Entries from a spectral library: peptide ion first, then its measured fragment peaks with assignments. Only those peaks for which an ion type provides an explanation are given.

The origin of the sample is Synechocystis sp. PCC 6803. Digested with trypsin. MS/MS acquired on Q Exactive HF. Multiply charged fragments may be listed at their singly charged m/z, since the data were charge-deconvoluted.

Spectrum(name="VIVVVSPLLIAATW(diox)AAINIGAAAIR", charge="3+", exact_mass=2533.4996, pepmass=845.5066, msms=[(175.119, 21, "y1"), (185.165, 75, "a2"), (213.159, 100, "b2"), (288.203, 11, "y2"), (298.212, 13, "int VVV"), (312.228, 99, "b3"), (324.228, 17, "int PLL"), (327.201, 14, "int AAAI"), (359.239, 17, "y3"), (383.301, 11, "a4"), (411.260, 14, "int SPLL"), (411.296, 67, "b4"), (430.276, 17, "y4"), (501.313, 13, "y5"), (508.349, 10, "int PLLIA"), (510.364, 15, "b5"), (558.335, 84, "y6"), (579.385, 11, "b6-H2O"), (597.396, 11, "b6"), (671.419, 34, "y7"), (785.462, 97, "y8"), (898.545, 52, "y9"), (920.616, 11, "b9"), (969.584, 48, "y10"), (1040.621, 36, "y11"), (1258.688, 17, "y12"), (1359.734, 27, "y13"), (1430.769, 22, "y14"), (1501.810, 39, "y15")])
Est. probability: 0.90